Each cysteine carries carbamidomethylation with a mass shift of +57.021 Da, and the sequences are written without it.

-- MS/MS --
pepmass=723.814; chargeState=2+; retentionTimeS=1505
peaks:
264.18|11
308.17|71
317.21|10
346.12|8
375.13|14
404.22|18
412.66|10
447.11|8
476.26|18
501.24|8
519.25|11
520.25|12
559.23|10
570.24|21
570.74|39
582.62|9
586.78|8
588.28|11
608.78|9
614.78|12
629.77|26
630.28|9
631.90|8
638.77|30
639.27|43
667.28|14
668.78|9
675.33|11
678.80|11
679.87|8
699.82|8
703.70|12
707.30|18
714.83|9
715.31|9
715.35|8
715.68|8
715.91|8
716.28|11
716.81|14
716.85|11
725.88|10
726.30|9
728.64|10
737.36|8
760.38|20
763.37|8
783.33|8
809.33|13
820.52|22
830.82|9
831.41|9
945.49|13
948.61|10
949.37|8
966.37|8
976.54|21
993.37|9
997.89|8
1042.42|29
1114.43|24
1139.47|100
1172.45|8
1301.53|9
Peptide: LGHPAYCEDAWK (prob. 99%)
Modifications: only the fixed ones
Cleavages seen: 7 of 11
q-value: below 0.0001
Measured neutral mass: 1445.613 Da
Peptide ends: one end was not made by the enzyme
Stretches of unproven order: Y6-E8, A10-K12
Labelled peaks:
404.22	y3
519.25	y4
1042.42	y8
1139.47	y9
570.24	y9++
638.77	y10++
667.28	y11++
308.17	b3
476.26	b5
501.24	y4-H2O
630.28	y5-H2O
629.77	y10-H2O++
715.31	precursor-NH3++

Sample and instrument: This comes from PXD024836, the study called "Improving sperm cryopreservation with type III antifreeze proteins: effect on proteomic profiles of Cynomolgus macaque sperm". Conditions of this sample: organism: Macaca fascicularis; material: sperm. The protease used was trypsin. Spectra from timsTOF Pro.